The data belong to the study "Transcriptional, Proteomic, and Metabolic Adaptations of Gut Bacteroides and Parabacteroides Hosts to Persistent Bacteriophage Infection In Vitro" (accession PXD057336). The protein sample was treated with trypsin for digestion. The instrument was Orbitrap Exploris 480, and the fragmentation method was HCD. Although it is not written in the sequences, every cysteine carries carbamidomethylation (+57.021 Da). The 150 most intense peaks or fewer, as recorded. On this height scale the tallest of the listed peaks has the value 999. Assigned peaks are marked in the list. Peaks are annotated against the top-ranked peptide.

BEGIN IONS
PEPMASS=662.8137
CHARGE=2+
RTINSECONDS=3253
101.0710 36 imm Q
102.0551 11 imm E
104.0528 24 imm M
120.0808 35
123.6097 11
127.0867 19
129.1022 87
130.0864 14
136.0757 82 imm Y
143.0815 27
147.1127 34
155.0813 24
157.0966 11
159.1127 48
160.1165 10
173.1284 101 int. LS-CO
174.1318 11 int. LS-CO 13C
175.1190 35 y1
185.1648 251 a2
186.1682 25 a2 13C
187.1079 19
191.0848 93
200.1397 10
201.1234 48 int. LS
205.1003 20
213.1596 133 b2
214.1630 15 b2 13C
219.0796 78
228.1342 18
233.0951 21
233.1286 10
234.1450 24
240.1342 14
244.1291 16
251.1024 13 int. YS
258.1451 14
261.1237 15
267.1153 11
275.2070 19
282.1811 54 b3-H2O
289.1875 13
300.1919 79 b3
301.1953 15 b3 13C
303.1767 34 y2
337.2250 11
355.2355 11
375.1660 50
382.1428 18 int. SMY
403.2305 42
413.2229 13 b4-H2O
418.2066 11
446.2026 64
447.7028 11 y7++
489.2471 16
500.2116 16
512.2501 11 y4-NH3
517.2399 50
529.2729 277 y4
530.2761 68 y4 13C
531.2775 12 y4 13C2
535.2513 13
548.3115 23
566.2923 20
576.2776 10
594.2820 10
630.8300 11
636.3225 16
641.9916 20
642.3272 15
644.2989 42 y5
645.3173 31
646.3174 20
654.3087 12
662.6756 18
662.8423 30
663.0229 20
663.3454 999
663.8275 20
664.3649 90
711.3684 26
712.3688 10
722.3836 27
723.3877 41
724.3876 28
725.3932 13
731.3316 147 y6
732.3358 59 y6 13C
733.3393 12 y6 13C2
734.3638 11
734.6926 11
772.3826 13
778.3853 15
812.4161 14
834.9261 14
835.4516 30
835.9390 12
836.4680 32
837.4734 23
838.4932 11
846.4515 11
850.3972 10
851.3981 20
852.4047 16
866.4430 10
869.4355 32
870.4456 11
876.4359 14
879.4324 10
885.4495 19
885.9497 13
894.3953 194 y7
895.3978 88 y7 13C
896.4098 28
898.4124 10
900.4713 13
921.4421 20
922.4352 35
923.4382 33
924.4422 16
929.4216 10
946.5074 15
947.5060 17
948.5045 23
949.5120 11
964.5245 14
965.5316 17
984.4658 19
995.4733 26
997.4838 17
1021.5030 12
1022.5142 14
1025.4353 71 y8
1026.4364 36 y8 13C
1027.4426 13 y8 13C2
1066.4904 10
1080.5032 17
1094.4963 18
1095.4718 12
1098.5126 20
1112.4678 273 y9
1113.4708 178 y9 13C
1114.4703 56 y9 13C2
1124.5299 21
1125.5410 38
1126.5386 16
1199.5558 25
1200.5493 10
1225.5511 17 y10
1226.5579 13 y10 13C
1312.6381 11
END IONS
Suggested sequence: VLSMYSDPEQR, 0.99
Theoretical neutral mass: 1323.6129 Da
Cleavages seen: 9 of 10
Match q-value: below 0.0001
Neutral mass: 1323.613 Da
Further peaks fit a co-eluting peptide: M[Oxidation]ATIDKLTNDGTYSNLSK, charge 3, m/z 663.32; its peaks: 147.11 (y1), 219.08 (b2), 234.15 (y2), 711.37 (y6), 812.42 (y7), 869.44 (y8), 984.47 (y9), 1098.51 (y10), 1199.56 (y11), 1312.64 (y12)